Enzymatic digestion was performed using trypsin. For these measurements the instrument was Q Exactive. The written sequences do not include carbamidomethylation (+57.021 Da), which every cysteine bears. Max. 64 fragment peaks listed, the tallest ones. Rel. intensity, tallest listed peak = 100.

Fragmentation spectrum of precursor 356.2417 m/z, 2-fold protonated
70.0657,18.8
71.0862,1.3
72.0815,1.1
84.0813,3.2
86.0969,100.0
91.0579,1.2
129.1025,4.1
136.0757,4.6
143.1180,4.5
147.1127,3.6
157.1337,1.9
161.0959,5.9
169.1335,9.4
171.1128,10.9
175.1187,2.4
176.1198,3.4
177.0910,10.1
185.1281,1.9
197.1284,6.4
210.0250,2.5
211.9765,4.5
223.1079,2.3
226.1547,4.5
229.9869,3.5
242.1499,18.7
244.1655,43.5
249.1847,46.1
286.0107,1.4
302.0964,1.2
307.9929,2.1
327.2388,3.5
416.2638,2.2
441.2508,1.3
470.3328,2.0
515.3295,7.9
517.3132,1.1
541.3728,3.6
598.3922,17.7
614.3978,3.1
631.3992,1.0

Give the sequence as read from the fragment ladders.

The precursor sits at m/z 356.2417 with charge 2+, so the neutral mass is 710.469 Da.

y ions, from the C-terminus, starting at water plus a proton (19.018):
y1 147.1127: +128.0949 = K
y2 244.1655: +97.0528 = P
y4 470.3328: +226.1673 = maybe L/I + L/I
y5 541.3728: +71.0400 = A
y6 598.3922: +57.0194 = G
End of the y ladder to MH+: 113.08 = L/I

Stepping through the b ions from the N-terminus, beginning from a proton (1.007):
b2 171.1128: +170.1055 = perhaps A + V, or G + L/I (order unknown)
b3 242.1499: +71.0371 = A

That gives LGA<gap 226.1673>PK; these steps do not settle the rest. Leu and Ile weigh the same, so both are written L.

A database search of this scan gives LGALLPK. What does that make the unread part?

The gap of 226.1673 is LL, calculated 226.168.
The whole peptide comes to 710.469 Da, against 710.469 measured.

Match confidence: 0.99
Explained peaks: 70.07 imm P, 84.08 imm K-NH3, 86.10 imm L/I, 129.10 y1-H2O, 143.12 a2, 147.11 y1, 157.13 internal AL-CO, 171.11 b2, 185.13 internal AL, 226.15 y2-H2O, 242.15 b3, 244.17 y2, 470.33 y4, 541.37 y5, 598.39 y6